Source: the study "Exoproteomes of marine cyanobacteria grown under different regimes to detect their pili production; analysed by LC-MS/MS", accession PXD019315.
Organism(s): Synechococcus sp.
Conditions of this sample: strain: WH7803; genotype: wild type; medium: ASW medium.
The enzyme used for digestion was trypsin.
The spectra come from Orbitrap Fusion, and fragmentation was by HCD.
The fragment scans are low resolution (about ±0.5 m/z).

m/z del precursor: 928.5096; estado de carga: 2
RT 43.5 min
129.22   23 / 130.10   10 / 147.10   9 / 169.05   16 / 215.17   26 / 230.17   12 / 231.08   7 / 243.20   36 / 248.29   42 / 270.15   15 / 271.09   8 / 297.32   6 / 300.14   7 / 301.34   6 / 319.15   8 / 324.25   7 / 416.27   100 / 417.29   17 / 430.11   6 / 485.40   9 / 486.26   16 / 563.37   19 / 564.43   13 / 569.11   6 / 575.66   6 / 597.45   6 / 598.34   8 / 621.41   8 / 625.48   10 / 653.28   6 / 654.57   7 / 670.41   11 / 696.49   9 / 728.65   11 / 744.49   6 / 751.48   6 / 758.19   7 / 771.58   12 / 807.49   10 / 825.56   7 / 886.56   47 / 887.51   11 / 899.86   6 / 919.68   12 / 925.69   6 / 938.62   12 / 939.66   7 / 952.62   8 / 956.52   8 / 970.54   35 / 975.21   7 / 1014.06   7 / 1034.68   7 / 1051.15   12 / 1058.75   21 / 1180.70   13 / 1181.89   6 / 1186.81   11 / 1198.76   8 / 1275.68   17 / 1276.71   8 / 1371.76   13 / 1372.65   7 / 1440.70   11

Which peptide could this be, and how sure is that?
EILEGQKGDPLLFPATK
Probability correct: 99%

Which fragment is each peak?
{"147.10": "y1", "248.29": "y2", "319.15": "y3", "416.27": "y4", "563.37": "y5", "886.56": "y8", "1058.75": "y10", "1186.81": "y11", "1371.76": "y13", "807.49": "y15++", "243.20": "b2", "485.40": "b4", "670.41": "b6", "970.54": "b9", "1180.70": "b11", "1440.70": "b13", "129.22": "y1-H2O", "230.17": "y2-H2O", "771.58": "y7-H2O", "653.28": "b6-NH3", "952.62": "b9-H2O", "1275.68": "b12-H2O", "215.17": "a2", "919.68": "precursor-H2O++", "417.29": "y4 13C", "887.51": "y8 13C", "1181.89": "b11 13C", "1372.65": "y13 13C"}

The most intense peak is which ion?
The ion at m/z 416.27 is y4, corresponding to the last 4 residues (PATK), charge 1+.